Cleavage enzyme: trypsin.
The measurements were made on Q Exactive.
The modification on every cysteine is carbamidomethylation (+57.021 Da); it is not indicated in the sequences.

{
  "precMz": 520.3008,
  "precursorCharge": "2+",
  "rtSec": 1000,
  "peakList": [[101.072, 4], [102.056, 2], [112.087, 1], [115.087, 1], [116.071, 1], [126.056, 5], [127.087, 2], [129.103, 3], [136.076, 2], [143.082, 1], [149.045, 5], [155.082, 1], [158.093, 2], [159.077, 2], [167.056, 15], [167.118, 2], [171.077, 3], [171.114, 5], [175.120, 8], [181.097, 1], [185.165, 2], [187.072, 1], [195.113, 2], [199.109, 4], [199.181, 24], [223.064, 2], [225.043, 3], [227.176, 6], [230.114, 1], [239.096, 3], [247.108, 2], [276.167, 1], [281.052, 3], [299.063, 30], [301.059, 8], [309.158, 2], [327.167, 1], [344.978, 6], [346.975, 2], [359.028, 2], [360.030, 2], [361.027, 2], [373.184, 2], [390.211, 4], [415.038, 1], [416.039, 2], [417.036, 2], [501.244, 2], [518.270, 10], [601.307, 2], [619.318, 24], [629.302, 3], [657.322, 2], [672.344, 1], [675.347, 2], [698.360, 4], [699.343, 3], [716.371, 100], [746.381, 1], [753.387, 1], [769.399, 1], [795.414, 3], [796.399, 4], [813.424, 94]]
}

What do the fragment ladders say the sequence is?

Precursor neutral mass is 1038.587 Da (m/z 520.3008, charge state 2+).

y ladder, starting at 19.018 for water plus a proton, read from the C-terminus:
y1 175.120: +156.102 = R
y2 276.167: +101.047 = T
y3 390.211: +114.044 = N
y4 518.270: +128.059 = Q
y5 619.318: +101.048 = T
y6 716.371: +97.053 = P
y7 813.424: +97.053 = P
Going from the last y ion to the whole peptide (MH+): 226.17 = perhaps L/I + L/I

Result: (226.17 Da)PPTQNTR, incomplete where a mass is shown.

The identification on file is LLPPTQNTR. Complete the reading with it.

226.17 Da is LL, whose residues add up to 226.168.
Its calculated mass is 1038.582 Da, and the precursor gives 1038.587.

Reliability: confident, 99%
Annotation: 175.120 -> y1, 276.167 -> y2, 390.211 -> y3, 518.270 -> y4, 619.318 -> y5, 716.371 -> y6, 813.424 -> y7, 227.176 -> b2, 158.093 -> y1-NH3, 373.184 -> y3-NH3, 501.244 -> y4-NH3, 601.307 -> y5-H2O, 698.360 -> y6-H2O, 699.343 -> y6-NH3, 795.414 -> y7-H2O, 796.399 -> y7-NH3, 199.181 -> a2, 167.118 -> internal PP-CO, 171.114 -> internal PT-CO, 181.097 -> internal PT-H2O, 195.113 -> internal PP, 199.109 -> internal PT, 230.114 -> internal TQ, 309.158 -> internal PTQ-H2O, 327.167 -> internal PTQ, 101.072 -> immonium Q, 112.087 -> immonium R-NH3